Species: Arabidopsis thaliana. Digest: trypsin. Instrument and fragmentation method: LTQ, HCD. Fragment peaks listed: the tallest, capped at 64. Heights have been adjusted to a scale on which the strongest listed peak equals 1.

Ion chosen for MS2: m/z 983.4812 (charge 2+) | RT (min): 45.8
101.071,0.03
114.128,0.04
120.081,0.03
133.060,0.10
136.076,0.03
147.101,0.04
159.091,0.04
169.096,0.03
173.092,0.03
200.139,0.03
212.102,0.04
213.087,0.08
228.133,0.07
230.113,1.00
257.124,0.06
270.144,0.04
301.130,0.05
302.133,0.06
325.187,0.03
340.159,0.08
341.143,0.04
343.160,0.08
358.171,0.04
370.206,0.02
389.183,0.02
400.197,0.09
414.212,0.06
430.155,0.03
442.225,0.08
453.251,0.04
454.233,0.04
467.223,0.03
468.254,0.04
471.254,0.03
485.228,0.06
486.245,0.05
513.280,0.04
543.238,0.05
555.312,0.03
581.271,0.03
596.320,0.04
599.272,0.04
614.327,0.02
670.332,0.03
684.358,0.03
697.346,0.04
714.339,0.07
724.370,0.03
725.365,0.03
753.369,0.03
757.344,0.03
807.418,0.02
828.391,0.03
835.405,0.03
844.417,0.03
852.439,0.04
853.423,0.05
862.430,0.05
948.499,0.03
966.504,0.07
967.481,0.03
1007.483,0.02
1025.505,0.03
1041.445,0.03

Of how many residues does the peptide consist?
A total of 18 residues.

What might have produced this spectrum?
TAELATQFYINPATSQPN
Estimated probability: 0.99

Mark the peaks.
ion	m/z
y2	230.113
y1	133.060
y2-17	213.087
y3-18	340.159
y7	714.339
int(IN)	228.133
b3	302.133
b8	862.430
y3-17	341.143
y2-18	212.102
y3	358.171
int(PAT)	270.144
y6-18	599.272
b7-18	697.346
b2	173.092
imm(Q)	101.071
int(IN-28)	200.139
b8-18	844.417
imm(Y)	136.076
int(INP)	325.187
imm(F)	120.081
int(PA)	169.096
y8	828.391
b9-18	1007.483